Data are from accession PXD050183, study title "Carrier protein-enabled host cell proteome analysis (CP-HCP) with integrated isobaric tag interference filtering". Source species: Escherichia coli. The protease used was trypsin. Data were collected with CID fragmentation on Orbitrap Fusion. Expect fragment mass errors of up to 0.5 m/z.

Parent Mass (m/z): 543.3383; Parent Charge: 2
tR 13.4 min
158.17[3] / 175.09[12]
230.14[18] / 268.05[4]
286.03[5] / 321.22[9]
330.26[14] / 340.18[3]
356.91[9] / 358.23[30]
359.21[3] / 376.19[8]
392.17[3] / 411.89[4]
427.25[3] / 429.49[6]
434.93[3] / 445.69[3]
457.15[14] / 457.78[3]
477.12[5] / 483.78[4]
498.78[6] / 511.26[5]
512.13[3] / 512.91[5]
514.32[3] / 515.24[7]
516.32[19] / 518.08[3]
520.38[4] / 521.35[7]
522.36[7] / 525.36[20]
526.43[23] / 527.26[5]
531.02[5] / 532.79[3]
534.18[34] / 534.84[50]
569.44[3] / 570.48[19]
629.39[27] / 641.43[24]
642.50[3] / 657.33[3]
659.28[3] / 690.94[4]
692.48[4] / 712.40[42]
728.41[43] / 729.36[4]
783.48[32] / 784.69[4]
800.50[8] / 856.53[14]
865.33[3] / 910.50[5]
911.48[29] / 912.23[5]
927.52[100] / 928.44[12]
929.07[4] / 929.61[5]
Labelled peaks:
175.09 y(1)
516.32 y(5)
629.39 y(6)
728.41 y(7)
358.23 b(1)
457.15 b(2)
570.48 b(3)
641.43 b(4)
712.40 b(5)
783.48 b(6)
911.48 b(7)
158.17 y(1)-NH3
427.25 y(4)-H2O
330.26 a(1)
534.18 parent-H2O++
359.21 b(1) isotope
642.50 b(4) isotope
729.36 y(7) isotope
Top hit: (+229.16)-QVIAAAQR 0.99
Elemental formula: C44[13C]4H85N14[15N]O13; Bonds covered: 7 of 7